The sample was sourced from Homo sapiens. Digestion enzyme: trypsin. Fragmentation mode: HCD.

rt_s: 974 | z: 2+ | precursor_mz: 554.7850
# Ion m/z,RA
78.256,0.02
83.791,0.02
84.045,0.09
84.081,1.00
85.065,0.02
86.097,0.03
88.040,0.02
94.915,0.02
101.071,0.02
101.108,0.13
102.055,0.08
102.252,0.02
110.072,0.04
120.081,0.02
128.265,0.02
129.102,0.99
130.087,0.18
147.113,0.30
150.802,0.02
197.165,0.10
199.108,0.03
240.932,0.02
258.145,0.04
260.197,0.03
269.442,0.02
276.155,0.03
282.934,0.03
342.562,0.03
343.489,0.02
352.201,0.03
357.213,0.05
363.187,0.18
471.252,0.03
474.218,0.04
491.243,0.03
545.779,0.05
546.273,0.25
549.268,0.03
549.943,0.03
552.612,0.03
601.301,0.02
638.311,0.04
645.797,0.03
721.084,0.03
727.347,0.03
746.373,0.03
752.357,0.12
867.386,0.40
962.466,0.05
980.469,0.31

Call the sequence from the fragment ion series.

With m/z 554.7850 and charge 2+, the precursor has a neutral mass of 1107.555 Da.

The y ladder begins at 19.018 (water plus a proton) and is read from the C-terminus:
y1 147.113: +128.095 = K
y2 276.155: +129.042 = E
y3 363.187: +87.032 = S
y4 491.243: +128.056 = Q
y5 638.311: +147.068 = F
y6 752.357: +114.046 = N
y7 867.386: +115.029 = D
y8 980.469: +113.083 = L/I
Step from the final y ion to the whole peptide (MH+): 128.09 = K

b series, N-terminal residue first, counted from a proton (1.007):
b 357.213: +356.206 = an unassigned stretch
b 471.252: +114.039 = N
b 746.373: +275.121 = possibly F + Q, or K + M(+15.99)
b 962.466: +216.093 = possibly D + T, or E + S
From the last b ion to the whole peptide (MH+, less water): 128.09 = K

Matched peptide: KLDNFQSEK. Calculated mass: 1107.556 Da. These steps cannot tell L from I.

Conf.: 99%
Identified fragments:
- 84.081: imm. K-NH3
- 129.102: y1-H2O+
- 867.386: y7+
- 980.469: y8+
- 147.113: y1+
- 546.273: precursor-NH3++
- 130.087: y1-NH3+
- 363.187: y3+
- 101.108: a1+
- 752.357: y6+
- 84.045: imm. E-H2O
- 102.055: imm. E
- 357.213: b3+
- 962.466: b8+
- 545.779: precursor-H2O++
- 258.145: y2-H2O+
- 474.218: y4-NH3+
- 638.311: y5+
- 86.097: imm. L/I
- 746.373: b6+
- 491.243: y4+
- 471.252: b4+
- 276.155: y2+
- 601.301: b5-NH3+
- 120.081: imm. F
- 101.071: imm. Q
- 88.040: imm. D